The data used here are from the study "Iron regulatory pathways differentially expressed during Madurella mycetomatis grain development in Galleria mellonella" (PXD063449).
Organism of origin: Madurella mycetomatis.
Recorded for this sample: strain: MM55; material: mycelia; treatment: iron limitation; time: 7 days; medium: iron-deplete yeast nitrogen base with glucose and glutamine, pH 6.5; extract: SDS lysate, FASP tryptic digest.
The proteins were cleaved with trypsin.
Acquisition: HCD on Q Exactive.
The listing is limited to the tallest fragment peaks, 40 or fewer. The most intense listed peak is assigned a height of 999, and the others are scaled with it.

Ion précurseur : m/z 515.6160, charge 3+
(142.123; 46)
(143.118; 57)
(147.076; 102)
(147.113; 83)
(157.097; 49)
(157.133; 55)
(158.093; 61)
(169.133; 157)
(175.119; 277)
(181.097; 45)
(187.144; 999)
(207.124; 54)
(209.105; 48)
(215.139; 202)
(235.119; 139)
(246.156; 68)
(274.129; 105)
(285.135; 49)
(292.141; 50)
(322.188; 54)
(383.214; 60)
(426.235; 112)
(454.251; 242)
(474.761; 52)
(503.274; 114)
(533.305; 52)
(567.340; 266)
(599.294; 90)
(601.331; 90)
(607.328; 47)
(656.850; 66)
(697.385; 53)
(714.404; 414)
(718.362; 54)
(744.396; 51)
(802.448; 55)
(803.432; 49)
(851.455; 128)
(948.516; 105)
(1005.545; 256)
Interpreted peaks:
ion	m/z
y1	175.12
y2	246.16
y3	383.21
y4	454.25
y5	567.34
y6	714.40
y7	851.46
y7++	426.24
y8	948.52
y8++	474.76
y9	1005.55
y9++	503.27
y11++	601.33
b2	215.14
y1-NH3	158.09
y12-H2O++	656.85
a2	187.14
int(VG)	157.10
int(PH-CO)	207.12
int(AH)	209.11
int(PH)	235.12
int(HF)	285.14
int(GPH)	292.14
int(LAH)	322.19
Peptide: TLEPVGPHFLAHAR, probability 0.99
Modified residues: none; Formula: C71H109N21O18; Calculated monoisotopic mass: 1543.8259 Da; Bonds covered: 11 of 13; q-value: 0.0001; From protein: Zuotin (MMYC01_206854, A0A175VZQ4); Protein positions: 38-51; Observed mass: 1543.826 Da